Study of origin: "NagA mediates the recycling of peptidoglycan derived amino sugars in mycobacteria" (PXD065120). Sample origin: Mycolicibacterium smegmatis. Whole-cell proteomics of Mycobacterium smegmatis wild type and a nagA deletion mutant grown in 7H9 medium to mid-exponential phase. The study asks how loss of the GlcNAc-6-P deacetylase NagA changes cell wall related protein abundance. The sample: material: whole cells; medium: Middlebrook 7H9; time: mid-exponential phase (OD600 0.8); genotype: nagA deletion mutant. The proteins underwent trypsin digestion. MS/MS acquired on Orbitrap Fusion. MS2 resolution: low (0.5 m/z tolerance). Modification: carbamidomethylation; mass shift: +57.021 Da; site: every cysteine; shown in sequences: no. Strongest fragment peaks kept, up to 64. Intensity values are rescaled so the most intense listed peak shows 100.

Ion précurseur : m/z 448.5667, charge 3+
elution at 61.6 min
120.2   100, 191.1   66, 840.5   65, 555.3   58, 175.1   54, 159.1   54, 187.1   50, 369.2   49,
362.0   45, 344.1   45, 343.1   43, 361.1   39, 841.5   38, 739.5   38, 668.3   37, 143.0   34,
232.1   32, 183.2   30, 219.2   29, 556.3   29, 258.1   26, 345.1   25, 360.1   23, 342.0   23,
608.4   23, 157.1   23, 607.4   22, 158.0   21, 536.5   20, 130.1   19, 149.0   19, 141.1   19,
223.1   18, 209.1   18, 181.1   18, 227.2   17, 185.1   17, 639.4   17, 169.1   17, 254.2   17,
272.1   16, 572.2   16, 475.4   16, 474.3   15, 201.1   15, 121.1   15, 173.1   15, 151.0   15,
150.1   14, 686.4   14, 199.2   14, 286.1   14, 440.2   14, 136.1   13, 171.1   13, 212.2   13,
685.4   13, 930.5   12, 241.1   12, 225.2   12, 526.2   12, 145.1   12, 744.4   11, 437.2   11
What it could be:
1. FADAVTAIWHGR | very high
Chemical formula: C62H90N18O16; Theoretical neutral mass: 1342.6782 Da; Mass error: +0.0 ppm; Explained intensity: 41%; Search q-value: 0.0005; Protein's organism: Mycolicibacterium smegmatis
Fragment assignments:
120.2   100 (imm(F)), 191.1   66 (a2), 840.5   65 (y7), 555.3   58 (y4), 175.1   54 (y1), 159.1   54 (imm(W)), 187.1   50 (?), 369.2   49 (y3),
362.0   45 (?), 344.1   45 (?), 343.1   43 (?), 361.1   39 (?), 841.5   38 (y7 isotope), 739.5   38 (y6), 668.3   37 (y5), 143.0   34 (?),
232.1   32 (y2), 183.2   30 (?), 219.2   29 (b2), 556.3   29 (?), 258.1   26 (?), 345.1   25 (?), 360.1   23 (?), 342.0   23 (?),
608.4   23 (?), 157.1   23 (y1-18), 607.4   22 (?), 158.0   21 (?), 536.5   20 (?), 130.1   19 (?), 149.0   19 (?), 141.1   19 (?),
223.1   18 (?), 209.1   18 (?), 181.1   18 (?), 227.2   17 (?), 185.1   17 (y3^2), 639.4   17 (?), 169.1   17 (?), 254.2   17 (?),
272.1   16 (?), 572.2   16 (?), 475.4   16 (?), 474.3   15 (?), 201.1   15 (b2-18), 121.1   15 (?), 173.1   15 (?), 151.0   15 (?),
150.1   14 (?), 686.4   14 (?), 199.2   14 (?), 286.1   14 (?), 440.2   14 (?), 136.1   13 (?), 171.1   13 (?), 212.2   13 (?),
685.4   13 (?), 930.5   12 (?), 241.1   12 (?), 225.2   12 (?), 526.2   12 (?), 145.1   12 (?), 744.4   11 (?), 437.2   11 (?)